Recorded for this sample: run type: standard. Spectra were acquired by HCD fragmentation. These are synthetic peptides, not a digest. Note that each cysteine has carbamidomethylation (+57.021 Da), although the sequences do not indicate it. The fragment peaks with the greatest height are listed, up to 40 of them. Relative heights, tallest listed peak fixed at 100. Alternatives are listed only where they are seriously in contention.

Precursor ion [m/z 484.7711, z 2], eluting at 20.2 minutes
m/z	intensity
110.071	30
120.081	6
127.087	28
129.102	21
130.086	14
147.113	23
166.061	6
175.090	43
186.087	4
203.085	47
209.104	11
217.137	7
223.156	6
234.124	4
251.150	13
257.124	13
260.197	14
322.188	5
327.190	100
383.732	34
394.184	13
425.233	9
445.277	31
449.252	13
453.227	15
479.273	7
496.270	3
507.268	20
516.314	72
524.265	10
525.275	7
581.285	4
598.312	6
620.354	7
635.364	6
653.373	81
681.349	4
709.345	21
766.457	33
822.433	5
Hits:
1. AMIHAGQLK: very high, 99%
Modified residues: none | Formula: C42H73N13O11S | Mass error: +0.3 ppm | Cleavages seen: 8 of 8 | Observed mass: 967.528 Da | Residues the ladder does not order: none
Marked peaks: 147.113 [y1], 260.197 [y2], 445.277 [y4], 516.314 [y5], 653.373 [y6], 327.190 [y6^2], 766.457 [y7], 383.732 [y7^2], 449.252 [y8^2], 203.085 [b2], 453.227 [b4], 524.265 [b5], 581.285 [b6], 709.345 [b7], 822.433 [b8], 129.102 [y1-H2O], 130.086 [y1-NH3], 175.090 [a2], 425.233 [a4], 496.270 [a5], 681.349 [a7], 186.087 [internal GQ], 209.104 [internal HA], 223.156 [internal IH-CO], 251.150 [internal IH], 257.124 [internal AGQ], 322.188 [internal IHA], 394.184 [internal HAGQ], 110.071 [Imm-H]